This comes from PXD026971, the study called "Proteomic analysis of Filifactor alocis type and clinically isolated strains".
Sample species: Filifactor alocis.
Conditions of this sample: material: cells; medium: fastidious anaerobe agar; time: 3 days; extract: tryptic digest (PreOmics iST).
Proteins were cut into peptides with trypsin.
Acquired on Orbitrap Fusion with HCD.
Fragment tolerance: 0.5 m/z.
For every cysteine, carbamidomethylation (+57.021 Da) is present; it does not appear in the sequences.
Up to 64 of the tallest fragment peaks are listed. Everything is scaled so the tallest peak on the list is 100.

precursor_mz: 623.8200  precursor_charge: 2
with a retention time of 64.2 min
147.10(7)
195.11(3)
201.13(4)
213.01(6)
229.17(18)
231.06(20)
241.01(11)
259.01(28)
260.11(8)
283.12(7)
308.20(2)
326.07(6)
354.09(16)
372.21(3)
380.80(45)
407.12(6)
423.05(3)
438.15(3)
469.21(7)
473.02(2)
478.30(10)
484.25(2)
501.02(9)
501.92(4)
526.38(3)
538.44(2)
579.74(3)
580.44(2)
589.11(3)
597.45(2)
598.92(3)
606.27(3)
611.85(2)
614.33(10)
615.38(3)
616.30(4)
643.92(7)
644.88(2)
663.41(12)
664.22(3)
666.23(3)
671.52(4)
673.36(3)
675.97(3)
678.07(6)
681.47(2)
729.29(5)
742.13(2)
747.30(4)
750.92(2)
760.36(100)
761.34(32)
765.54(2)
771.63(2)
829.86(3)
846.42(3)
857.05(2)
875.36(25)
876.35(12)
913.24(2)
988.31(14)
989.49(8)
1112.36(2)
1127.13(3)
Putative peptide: EEIDPGQAFIK (99%)
PTMs: none; Elemental formula: C56H87N13O19; Monoisotopic mass: 1245.6241 Da; Precursor error: +1.1 ppm; Bonds covered: 8 of 10; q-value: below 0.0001; Protein match: Glutaconate CoA-transferase subunit B (gctB, D6GTN2); Protein positions: 250-260; Species: Filifactor alocis; Precursor neutral mass: 1245.625 Da
Fragment annotation:
m/z 147.10: y1
m/z 231.06: a2
m/z 241.01: b2-H2O
m/z 259.01: b2
m/z 354.09: b3-H2O
m/z 372.21: b3
m/z 380.80: y7²⁺
m/z 407.12: y3
m/z 469.21: b4-H2O
m/z 478.30: y4
m/z 606.27: y5
m/z 663.41: y6
m/z 664.22: y6+i
m/z 760.36: y7
m/z 761.34: y7+i
m/z 875.36: y8
m/z 876.35: y8+i
m/z 988.31: y9
m/z 989.49: y9+i